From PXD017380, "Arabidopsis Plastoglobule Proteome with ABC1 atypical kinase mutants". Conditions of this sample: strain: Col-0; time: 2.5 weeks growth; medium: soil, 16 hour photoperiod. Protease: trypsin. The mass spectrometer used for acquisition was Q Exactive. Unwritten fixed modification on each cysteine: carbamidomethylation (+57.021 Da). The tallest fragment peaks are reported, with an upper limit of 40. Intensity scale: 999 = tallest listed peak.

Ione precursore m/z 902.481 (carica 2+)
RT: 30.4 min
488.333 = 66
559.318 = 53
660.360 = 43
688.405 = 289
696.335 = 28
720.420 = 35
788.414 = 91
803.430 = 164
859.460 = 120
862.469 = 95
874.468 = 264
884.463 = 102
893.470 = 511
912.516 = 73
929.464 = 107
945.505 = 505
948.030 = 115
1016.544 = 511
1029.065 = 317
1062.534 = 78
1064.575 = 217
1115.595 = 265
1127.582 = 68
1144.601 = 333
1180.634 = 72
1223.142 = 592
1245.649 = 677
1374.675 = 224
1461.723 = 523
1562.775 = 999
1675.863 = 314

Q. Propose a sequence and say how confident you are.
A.
1) KLTSETQAAADAELISR | 0.99

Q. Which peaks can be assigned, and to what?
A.
1562.78: y15
1245.65: y12
1461.72: y14
1016.54: y10
893.47: precursor-H2O^2
945.51: y9
1144.60: y11
1675.86: y16
688.41: y6
874.47: y8
803.43: y7
859.46: b8
788.41: b7
1127.58: y11-NH3
559.32: b5
660.36: b6

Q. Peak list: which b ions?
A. b5, b6, b7 and b8.

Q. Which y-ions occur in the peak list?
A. y6, y7, y8, y9, y10, y11, y12, y14, y15 and y16.

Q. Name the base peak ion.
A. Identity of m/z 1562.775: y15 - the last 15 residues (TSETQAAADAELISR), charge 1+.

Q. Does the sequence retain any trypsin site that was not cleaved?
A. 1 missed: after K1.